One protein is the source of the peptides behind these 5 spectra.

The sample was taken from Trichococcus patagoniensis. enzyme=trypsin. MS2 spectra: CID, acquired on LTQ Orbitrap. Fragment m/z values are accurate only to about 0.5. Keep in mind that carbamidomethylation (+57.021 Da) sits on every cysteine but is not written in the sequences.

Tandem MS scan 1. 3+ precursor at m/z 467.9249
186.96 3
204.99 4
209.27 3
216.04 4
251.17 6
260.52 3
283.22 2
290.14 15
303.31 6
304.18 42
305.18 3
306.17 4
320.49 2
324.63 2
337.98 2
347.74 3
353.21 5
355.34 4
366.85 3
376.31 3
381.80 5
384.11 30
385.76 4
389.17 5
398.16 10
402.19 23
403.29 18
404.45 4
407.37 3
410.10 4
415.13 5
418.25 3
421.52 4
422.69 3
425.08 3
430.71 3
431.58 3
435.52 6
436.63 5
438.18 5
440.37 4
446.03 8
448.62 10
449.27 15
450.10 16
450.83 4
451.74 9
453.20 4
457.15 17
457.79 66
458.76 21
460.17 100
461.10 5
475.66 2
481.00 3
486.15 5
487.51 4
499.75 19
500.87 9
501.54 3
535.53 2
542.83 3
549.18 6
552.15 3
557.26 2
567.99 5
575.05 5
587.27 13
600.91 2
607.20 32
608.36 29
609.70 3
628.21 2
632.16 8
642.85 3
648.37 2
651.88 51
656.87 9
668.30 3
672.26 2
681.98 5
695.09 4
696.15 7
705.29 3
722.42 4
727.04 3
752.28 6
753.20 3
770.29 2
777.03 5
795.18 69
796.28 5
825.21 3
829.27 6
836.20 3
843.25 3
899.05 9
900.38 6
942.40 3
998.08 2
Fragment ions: 290.14 y2, 460.17 y4, 607.20 y5, 304.18 y5 2+, 770.29 y6, 651.88 y11 2+, 186.96 b2, 795.18 b7, 398.16 b7 2+, 942.40 b8, 461.10 y4 isotope, 796.28 b7 isotope
Best match: VSKLFGYFGLDR
Conf.: very high
Also possible: none found

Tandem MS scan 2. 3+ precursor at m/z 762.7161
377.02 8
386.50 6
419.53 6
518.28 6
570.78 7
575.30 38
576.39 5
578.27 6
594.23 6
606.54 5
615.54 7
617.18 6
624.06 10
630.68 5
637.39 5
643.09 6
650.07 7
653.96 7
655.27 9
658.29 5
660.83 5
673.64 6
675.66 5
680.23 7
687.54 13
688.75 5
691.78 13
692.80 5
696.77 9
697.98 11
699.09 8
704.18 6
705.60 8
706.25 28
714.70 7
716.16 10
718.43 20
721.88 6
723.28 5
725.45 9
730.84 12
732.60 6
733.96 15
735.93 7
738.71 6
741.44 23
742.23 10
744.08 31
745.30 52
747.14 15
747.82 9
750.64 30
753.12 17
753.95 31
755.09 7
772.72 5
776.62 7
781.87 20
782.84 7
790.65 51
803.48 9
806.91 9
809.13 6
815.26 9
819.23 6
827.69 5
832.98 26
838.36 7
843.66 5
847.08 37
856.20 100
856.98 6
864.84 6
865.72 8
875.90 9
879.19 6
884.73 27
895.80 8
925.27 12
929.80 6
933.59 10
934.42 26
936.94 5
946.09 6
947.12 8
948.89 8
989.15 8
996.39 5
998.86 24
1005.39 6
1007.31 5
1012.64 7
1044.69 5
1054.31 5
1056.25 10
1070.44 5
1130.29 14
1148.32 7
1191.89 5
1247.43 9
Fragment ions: 518.28 y4, 575.30 y5, 706.25 y6, 735.93 y13 2+, 815.26 y15 2+, 744.08 y21 3+, 658.29 b7, 790.65 b16 2+, 856.20 b17 2+, 934.42 b19 2+, 998.86 b20 2+, 741.44 b8-H2O, 725.45 b15-H2O 2+, 781.87 b16-H2O 2+, 875.90 b18-H2O 2+, 576.39 y5 isotope
Best match: GALVSTETGKTTTYGIMGVEDR
Conf.: very high
Also possible: none found

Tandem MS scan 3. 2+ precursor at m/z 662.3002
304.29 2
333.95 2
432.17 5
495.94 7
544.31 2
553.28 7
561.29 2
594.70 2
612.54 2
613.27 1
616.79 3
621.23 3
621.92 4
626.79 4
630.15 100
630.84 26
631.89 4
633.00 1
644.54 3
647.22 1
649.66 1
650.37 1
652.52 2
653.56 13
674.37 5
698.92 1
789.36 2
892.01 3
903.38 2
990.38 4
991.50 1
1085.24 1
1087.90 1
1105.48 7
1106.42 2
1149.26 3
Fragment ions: 432.17 y3, 561.29 y4, 674.37 y5, 789.36 y6, 903.38 y7, 990.38 y8, 495.94 y8 2+, 1105.48 y9, 553.28 y9 2+, 626.79 y10 2+, 653.56 prec-H2O 2+, 991.50 y8 isotope, 1106.42 y9 isotope
Best match: AM(ox)DSNDLEKER
Conf.: very high
Also possible: none found

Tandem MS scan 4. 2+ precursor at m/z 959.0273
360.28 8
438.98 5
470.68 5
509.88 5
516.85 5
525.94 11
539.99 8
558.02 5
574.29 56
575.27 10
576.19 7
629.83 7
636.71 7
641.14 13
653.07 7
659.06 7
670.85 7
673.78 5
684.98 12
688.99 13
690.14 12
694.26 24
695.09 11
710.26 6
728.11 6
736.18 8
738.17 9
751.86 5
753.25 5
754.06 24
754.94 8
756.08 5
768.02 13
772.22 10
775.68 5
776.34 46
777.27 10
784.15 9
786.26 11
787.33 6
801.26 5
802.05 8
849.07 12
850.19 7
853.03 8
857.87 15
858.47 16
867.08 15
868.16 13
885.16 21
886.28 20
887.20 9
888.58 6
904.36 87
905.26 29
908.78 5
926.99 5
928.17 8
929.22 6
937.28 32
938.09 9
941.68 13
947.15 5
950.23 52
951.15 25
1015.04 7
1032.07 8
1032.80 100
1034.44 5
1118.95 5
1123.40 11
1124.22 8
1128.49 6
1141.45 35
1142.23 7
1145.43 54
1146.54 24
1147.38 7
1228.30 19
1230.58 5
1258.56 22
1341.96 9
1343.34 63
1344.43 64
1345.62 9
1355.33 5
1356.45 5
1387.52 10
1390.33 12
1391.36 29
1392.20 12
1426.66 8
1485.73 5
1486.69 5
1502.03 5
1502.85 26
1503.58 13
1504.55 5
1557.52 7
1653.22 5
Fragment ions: 574.29 y5, 688.99 y6, 776.34 y7, 904.36 y8, 1032.80 y9, 516.85 y9 2+, 1145.43 y10, 1258.56 y11, 629.83 y11 2+, 1387.52 y12, 694.26 y12 2+, 1502.85 y13, 751.86 y13 2+, 801.26 y14 2+, 857.87 y15 2+, 659.06 b6, 772.22 b7, 885.16 b8, 1141.45 b10, 1228.30 b11, 1343.34 b12, 1557.52 b14, 1128.49 y10-NH3, 1485.73 y13-NH3, 641.14 b6-H2O, 754.06 b7-H2O, 1123.40 b10-H2O, 1426.66 b13-H2O, 950.23 prec-H2O 2+, 575.27 y5 isotope, 754.94 b7-H2O isotope, 777.27 y7 isotope, 905.26 y8 isotope, 1124.22 b10-H2O isotope, 1146.54 y10 isotope, 1344.43 b12 isotope, 1486.69 y13-NH3 isotope
Best match: TTLVDELLKQSDTLNAR
Conf.: very high
Also possible: none found

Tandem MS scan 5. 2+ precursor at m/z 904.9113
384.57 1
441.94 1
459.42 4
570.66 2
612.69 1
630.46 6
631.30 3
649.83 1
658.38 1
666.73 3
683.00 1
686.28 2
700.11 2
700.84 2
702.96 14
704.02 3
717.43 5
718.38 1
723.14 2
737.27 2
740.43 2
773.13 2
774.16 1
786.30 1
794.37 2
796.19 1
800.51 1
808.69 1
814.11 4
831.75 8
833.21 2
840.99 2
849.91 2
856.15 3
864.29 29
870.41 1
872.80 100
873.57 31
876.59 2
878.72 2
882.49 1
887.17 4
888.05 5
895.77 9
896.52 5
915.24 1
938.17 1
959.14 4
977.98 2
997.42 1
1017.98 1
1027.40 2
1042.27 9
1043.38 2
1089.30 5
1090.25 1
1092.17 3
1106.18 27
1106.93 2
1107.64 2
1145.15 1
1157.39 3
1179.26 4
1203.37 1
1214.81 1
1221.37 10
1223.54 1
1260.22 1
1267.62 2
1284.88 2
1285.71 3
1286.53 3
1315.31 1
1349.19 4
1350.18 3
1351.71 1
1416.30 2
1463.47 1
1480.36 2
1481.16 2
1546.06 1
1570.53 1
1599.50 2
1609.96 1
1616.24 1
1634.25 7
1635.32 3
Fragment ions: 959.14 y9, 1106.18 y10, 1221.37 y11, 1480.36 y13, 702.96 b6, 1092.17 b9, 1179.26 b10, 814.11 y8-NH3, 1089.30 y10-NH3, 895.77 prec-H2O 2+, 704.02 b6 isotope, 1090.25 y10-NH3 isotope, 1481.16 y13 isotope
Best match: KAEMQDM(ox)QNSGNGQVR
Conf.: very high
Also possible: none found

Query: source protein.
Large ribosomal subunit assembly factor BipA (bipA, A0A2T5IRC9).

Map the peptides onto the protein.
TTLVDELLKQSDTLNAR (21-37), AMDSNDLEKER (44-54), VSKLFGYFGLDR (255-266), KAEMQDMQNSGNGQVR (427-442), GALVSTETGKTTTYGIMGVEDR (490-511).

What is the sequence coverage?
Of 612 residues, they cover 78 (13%).